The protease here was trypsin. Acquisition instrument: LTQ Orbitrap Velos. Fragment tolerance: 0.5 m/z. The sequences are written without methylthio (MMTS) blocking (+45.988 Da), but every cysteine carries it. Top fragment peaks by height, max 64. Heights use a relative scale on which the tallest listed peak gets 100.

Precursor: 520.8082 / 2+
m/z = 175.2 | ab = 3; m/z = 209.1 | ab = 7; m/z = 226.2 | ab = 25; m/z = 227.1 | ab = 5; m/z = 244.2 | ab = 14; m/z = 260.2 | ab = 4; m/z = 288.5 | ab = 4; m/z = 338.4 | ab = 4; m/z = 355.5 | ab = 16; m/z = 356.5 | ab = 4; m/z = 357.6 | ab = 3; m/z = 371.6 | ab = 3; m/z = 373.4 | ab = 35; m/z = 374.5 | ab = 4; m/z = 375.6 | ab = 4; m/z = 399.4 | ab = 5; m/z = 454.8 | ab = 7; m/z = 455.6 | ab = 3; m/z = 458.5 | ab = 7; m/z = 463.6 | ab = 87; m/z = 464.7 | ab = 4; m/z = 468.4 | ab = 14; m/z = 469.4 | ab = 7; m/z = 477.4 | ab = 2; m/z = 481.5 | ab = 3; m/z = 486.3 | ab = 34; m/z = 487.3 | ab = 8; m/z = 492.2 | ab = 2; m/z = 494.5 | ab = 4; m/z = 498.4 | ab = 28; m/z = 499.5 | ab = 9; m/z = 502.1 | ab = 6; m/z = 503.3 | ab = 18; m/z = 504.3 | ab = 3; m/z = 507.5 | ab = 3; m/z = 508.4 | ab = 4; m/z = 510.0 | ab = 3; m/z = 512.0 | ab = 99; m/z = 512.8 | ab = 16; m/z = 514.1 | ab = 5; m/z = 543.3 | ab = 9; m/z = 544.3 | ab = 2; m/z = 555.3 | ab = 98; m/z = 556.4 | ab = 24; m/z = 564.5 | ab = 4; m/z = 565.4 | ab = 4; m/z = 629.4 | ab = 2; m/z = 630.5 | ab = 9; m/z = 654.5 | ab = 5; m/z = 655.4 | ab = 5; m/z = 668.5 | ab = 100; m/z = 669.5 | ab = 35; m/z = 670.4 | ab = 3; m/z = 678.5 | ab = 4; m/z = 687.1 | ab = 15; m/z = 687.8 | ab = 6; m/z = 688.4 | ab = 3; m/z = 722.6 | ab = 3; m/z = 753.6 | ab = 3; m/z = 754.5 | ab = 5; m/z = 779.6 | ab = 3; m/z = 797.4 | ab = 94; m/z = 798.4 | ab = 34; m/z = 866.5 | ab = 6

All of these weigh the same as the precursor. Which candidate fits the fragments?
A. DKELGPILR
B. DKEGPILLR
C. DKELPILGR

A

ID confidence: 0.99
Marked peaks: 175.2 y1; 498.4 y4; 555.3 y5; 668.5 y6; 797.4 y7; 463.6 y8++; 244.2 b2; 486.3 b4; 543.3 b5; 866.5 b8; 779.6 y7-H2O; 226.2 b2-H2O; 512.0 precursor-H2O++; 487.3 b4 isotope; 499.5 y4 isotope; 544.3 b5 isotope; 556.4 y5 isotope; 669.5 y6 isotope; 798.4 y7 isotope